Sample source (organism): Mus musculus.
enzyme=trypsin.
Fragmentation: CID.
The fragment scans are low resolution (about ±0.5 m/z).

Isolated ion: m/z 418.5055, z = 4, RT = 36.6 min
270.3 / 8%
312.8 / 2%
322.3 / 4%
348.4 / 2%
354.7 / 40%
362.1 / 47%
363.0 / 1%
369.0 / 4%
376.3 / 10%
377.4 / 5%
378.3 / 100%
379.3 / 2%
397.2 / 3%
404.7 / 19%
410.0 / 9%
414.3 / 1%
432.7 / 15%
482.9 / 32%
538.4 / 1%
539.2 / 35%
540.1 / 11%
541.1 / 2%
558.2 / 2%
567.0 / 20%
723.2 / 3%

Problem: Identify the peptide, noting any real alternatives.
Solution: [TMT6plex]-THGVVIQPAYK[TMT6plex]
Confidence in the match: near certain, 99%

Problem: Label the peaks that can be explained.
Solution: 270.3 y2²⁺ | 362.1 b5²⁺ | 376.3 y1 | 482.9 b7²⁺ | 539.2 y2 | 540.1 y2 isotope | 567.0 b9²⁺ | 723.2 b5

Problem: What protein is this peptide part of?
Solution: OX-2 membrane glycoprotein (Cd200, O54901), residues 81 to 91.